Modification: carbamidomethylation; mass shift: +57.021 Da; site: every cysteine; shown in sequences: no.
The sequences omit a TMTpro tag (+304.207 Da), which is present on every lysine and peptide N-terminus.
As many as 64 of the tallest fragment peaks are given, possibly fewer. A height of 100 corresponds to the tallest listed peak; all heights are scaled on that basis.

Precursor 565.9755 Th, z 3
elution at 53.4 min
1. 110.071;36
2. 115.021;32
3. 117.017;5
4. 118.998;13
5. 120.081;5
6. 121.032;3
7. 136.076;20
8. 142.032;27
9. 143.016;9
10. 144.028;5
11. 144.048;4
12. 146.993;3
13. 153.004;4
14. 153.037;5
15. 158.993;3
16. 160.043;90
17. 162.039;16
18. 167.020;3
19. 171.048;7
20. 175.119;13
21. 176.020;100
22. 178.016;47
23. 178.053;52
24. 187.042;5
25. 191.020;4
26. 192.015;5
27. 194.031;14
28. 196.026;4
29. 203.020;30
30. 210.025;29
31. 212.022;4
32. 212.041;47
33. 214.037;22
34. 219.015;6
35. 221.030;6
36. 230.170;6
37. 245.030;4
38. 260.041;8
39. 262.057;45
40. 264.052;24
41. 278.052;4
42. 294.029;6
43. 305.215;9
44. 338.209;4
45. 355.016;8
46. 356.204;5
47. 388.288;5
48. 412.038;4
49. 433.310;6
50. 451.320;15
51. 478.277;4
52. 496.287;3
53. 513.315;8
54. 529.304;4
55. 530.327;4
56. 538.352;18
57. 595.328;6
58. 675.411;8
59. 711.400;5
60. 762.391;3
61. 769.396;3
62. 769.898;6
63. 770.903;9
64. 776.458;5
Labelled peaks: {"175.119": "y1", "595.328": "y10^2", "496.287": "b6^2", "529.304": "y9-18^2", "305.215": "tag ion"}
Sequence: SDNLTRACSLVR, probability 0.55; else anything else, probability 0.45

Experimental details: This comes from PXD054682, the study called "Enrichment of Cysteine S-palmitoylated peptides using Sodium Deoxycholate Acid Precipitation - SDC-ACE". Species listed for the study: Acyrthosiphon pisum and Mus musculus. Carbonate membrane enrichment, NEM blocking of free cysteines, Lys-C/trypsin digestion, TMTpro labelling, SDC acid precipitation, DTT de-palmitoylation and iodoacetamide alkylation, high-pH RP fractionation into 20 fractions; nanoLC C18, Orbitrap Exploris 480, HCD. Recorded for this sample: material: tissue membrane protein fraction (pooled TMT mix of six tissues); tmt channels: kidney, heart, brain, liver, brown adipose tissue, white adipose tissue (2 replicates each), tissue mixture; extract: SDC-ACE enriched de-palmitoylated peptides; method: TMTpro labelling, high pH RP fractionation, Orbitrap Exploris 480, HCD; fraction: high pH fraction 04. Enzyme used for proteolysis: trypsin. Precursor fragmentation: HCD.